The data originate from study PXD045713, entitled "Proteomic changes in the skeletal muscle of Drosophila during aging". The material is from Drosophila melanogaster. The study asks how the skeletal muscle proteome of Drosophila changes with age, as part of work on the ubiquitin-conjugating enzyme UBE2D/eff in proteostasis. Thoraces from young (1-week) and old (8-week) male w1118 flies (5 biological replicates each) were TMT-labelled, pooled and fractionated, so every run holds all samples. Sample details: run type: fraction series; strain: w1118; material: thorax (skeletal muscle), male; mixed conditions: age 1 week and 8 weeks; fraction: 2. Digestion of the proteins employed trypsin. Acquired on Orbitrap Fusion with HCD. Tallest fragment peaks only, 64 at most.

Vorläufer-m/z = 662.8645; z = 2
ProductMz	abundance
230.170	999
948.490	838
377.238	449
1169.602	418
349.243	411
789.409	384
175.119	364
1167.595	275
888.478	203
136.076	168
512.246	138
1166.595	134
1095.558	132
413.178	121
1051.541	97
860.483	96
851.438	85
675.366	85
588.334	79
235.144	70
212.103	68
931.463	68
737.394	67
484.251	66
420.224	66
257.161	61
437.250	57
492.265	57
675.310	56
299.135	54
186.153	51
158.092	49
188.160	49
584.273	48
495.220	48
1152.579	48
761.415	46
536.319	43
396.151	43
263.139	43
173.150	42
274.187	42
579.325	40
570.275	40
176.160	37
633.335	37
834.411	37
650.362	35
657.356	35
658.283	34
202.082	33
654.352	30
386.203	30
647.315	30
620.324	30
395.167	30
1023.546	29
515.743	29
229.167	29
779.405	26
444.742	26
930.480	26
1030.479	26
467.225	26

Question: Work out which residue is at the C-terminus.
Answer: Arginine (R)

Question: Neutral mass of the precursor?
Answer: 1323.714 Da. Working: subtract the proton mass 1.00728 from the m/z, then multiply by 2.

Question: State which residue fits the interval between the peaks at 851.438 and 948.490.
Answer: It works out to 97.052, which fits proline (P) (residue mass 97.053).

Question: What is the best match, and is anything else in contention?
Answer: (tmt)-FPNSNVYVR (confidence 0.99)

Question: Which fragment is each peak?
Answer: Y immonium (136.076), y1-NH3 (158.092), y1 (175.119), internal NS (202.082), internal PN (212.103), whole tag (230.170), internal VY-CO (235.144), y2-NH3 (257.161), internal VY (263.139), y2 (274.187), internal PNS (299.135), a1 (349.243), b1 (377.238), internal PNSN (413.178), y3-NH3 (420.224), y3 (437.250), internal PNSNV (512.246), y4 (536.319), b3 (588.334), y5-NH3 (633.335), y5 (650.362), parent-NH3++ (654.352), b4-H2O (657.356), internal PNSNVY (675.310), b4 (675.366), y6 (737.394), a5 (761.415), b5 (789.409), y7-NH3 (834.411), y7 (851.438), a6 (860.483), b6 (888.478), y8-H2O (930.480), y8-NH3 (931.463), y8 (948.490), a7 (1023.546), b7 (1051.541)

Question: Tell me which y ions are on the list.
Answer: y1, y2, y3, y4, y5, y6, y7 and y8.

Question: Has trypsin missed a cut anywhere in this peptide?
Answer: None.